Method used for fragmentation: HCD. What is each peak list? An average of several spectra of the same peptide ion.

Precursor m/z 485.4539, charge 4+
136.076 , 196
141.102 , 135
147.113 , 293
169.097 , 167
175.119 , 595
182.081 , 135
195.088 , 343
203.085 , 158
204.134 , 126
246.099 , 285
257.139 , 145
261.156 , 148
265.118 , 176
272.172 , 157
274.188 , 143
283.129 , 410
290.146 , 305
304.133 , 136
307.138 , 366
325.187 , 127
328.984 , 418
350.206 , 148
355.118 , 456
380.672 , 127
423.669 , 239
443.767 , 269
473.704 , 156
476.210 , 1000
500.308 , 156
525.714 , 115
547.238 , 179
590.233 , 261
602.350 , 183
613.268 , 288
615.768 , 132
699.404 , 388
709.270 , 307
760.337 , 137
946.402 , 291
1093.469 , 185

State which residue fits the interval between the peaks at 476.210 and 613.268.
Taking the difference yields 137.058, in agreement with histidine (H), residue mass 137.059.

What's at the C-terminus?
R, that is, arginine.

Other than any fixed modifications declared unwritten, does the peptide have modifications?
Yes; carbamidomethylation on C3.

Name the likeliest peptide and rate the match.
HGC(cam)PAGEHFGEFHGEDR
How sure: high

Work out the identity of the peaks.
PA-CO internal = 141.102, PA internal = 169.097, y(1) = 175.119, b(2) = 195.088, y(2) = 290.146, y(5) 2+ = 307.138, b(3) = 355.118, y(6) 2+ = 380.672, b(8) 2+ = 423.669, y(8) 2+ = 473.704, y(4) = 476.210, b(10) 2+ = 525.714, y(9) 2+ = 547.238, b(11) 2+ = 590.233, y(5) = 613.268, y(10) 2+ = 615.768, b(7) = 709.270, y(6) = 760.337, y(8) = 946.402, y(9) = 1093.469

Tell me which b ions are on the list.
b2, b3, b7, b8, b10 and b11.

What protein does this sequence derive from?
dTDP-4-amino-4,6-dideoxygalactose transaminase (wecE, P27833), residues 325 to 341.

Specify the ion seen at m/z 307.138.
You are looking at y(5) 2+ at m/z 307.138, which corresponds to the last 5 residues (HGEDR), charge 2+.